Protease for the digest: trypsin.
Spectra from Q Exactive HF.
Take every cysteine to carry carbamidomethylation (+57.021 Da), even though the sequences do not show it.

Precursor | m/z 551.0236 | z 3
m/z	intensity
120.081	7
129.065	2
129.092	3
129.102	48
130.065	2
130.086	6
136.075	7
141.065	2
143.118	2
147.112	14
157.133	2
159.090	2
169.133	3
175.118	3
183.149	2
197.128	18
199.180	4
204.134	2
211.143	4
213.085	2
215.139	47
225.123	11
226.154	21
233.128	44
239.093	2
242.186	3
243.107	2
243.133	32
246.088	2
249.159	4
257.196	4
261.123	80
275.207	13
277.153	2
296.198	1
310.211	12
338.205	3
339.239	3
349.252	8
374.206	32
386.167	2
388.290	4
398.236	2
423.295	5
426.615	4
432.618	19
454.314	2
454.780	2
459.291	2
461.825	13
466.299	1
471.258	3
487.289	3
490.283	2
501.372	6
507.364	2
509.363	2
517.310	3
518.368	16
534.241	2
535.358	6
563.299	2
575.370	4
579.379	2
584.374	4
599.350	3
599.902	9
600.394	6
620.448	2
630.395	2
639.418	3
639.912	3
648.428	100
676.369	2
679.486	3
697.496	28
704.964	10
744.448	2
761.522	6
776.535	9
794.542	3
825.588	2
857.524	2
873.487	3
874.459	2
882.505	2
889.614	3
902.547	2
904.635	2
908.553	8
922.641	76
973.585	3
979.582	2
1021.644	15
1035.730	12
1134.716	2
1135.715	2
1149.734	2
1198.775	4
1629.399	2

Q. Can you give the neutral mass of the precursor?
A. Taking the proton mass 1.00728 off the m/z and then multiplying by 3 gives 1650.049 Da.

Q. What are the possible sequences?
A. ELIPYLPKPVLIKK (99%)

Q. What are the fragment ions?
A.
147.11 y1
275.21 y2
388.29 y3
501.37 y4
697.50 y6
349.25 y6^2
825.59 y7
922.64 y8
461.83 y8^2
1035.73 y9
518.37 y9^2
1198.78 y10
599.90 y10^2
648.43 y11^2
432.62 y11^3
704.96 y12^2
761.52 y13^2
243.13 b2
129.10 y1-H2O
130.09 y1-NH3
257.20 y2-H2O
639.91 y11-NH3^2
225.12 b2-H2O
338.21 b3-H2O
517.31 b9-H2O^2
215.14 a2
169.13 internal PV-CO
183.15 internal IP-CO
197.13 internal PV
211.14 internal IP
226.15 internal PK
233.13 internal PY-CO
242.19 internal IK
249.16 internal YL-CO
261.12 internal PY
277.15 internal YL
310.21 internal PVL
339.24 internal LPK
374.21 internal IPY
423.30 internal PVLI
471.26 internal PYLP
487.29 internal LIPY
535.36 internal PKPVL
599.35 internal PYLPK
136.08 imm(Y)